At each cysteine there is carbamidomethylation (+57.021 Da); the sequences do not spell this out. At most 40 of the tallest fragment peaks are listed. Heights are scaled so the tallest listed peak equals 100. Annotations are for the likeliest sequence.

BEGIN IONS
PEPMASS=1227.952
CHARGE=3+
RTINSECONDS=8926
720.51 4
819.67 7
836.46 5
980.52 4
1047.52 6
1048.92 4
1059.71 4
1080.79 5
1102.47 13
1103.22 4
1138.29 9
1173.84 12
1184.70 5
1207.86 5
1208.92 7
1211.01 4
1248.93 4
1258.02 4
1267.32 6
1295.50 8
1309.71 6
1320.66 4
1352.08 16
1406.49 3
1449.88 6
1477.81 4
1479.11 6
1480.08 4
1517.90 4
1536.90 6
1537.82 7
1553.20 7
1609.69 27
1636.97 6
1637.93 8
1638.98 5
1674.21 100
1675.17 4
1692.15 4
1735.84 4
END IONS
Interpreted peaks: y15 at 1479.11, b10 at 1080.79, b15 at 1637.93, b15^2+ at 819.67, b20^2+ at 1102.47, b21^2+ at 1138.29, b22^2+ at 1173.84, b25^2+ at 1295.50, b26^2+ at 1352.08, b30^2+ at 1553.20, b31^2+ at 1609.69, b32^2+ at 1674.21, b24-H2O^2+ at 1258.02, y15 13C at 1480.08, b15 13C at 1638.98
Match: THLSDLDIANQSTLQPIKDIAASVGISEDALEPYG
Reliability: fairly high
Modified residues: none | Calculated monoisotopic mass: 3680.8421 Da | Protein: Formate--tetrahydrofolate ligase (fhs, A6QHR5) | Protein's organism: Staphylococcus aureus | Termini: one end was not made by the enzyme | Order taken from the database: T1-N10, Q11-Q15, P16-I20, S23-G25, S27-A30, P33-G35

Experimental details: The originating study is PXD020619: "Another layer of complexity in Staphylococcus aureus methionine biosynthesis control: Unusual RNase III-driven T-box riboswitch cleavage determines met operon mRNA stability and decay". The sample originates from Staphylococcus aureus subsp. aureus str. Newman. Sample conditions: strain: Newman; material: cells; medium: chemically defined medium without methionine; treatment: methionine addition after methionine deprivation; dose: 10 mM methionine; time: 240 min after methionine addition; method: Orbitrap Elite, label-free. Enzyme: trypsin. For these spectra the fragmentation method was CID. Expect fragment mass errors of up to 0.5 m/z.